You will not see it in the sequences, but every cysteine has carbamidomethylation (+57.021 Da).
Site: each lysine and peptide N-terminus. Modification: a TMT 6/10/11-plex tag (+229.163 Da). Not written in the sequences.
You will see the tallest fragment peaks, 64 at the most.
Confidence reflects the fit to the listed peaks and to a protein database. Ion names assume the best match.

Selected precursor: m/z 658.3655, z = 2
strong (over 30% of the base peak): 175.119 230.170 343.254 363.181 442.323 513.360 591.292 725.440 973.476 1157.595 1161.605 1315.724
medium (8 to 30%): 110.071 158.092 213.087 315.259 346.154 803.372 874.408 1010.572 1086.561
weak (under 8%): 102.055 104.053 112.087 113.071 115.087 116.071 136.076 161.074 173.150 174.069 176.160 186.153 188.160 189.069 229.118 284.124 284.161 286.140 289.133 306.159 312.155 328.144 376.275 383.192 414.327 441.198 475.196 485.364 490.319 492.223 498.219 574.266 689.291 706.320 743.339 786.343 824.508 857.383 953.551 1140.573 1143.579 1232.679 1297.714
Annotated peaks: [(1315.724, "precursor+"), (230.170, "intact tag"), (591.292, "y5+"), (343.254, "b1+"), (725.440, "b5+"), (363.181, "y3+"), (442.323, "b2+"), (513.360, "b3+"), (175.119, "y1+"), (973.476, "y9+"), (315.259, "a1+"), (803.372, "y7+"), (874.408, "y8+"), (158.092, "y1-NH3+"), (346.154, "y3-NH3+"), (213.087, "internal-PD"), (1010.572, "b8+"), (824.508, "b6+"), (953.551, "b7+"), (414.327, "a2+"), (441.198, "internal-PDVE"), (289.133, "y2-NH3+"), (312.155, "internal-PDV"), (104.053, "imm. M"), (112.087, "imm. R-NH3"), (786.343, "y7-NH3+"), (475.196, "y4-NH3+"), (492.223, "y4+"), (189.069, "internal-GM"), (161.074, "internal-GM-CO"), (485.364, "a3+"), (706.320, "y6+"), (857.383, "y8-NH3+"), (102.055, "imm. E"), (689.291, "y6-NH3+"), (286.140, "internal-VEG"), (284.124, "internal-APD"), (306.159, "y2+"), (498.219, "internal-PDVEG"), (383.192, "internal-VAPD"), (229.118, "internal-VE"), (574.266, "y5-NH3+")]
What it could be:
- LVAPDVEGMR	firm
Share of listed intensity explained: 81%
Bond coverage: 9 of 9
Protein: Zinc finger protein 185 (ZNF185, O15231)
Position in protein: 296-305
Measured neutral mass: 1314.716 Da

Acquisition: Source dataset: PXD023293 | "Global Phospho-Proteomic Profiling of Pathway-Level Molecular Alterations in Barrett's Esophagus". The material is from Homo sapiens. Sample conditions: material: esophageal biopsy; multiplexed: Barrett's esophagus, paired adjacent normal and non-Barrett's control biopsies. Protease: trypsin. Which instrument? Q Exactive HF-X. Where isotope peaks gave a fragment's charge, it was converted to its singly charged m/z.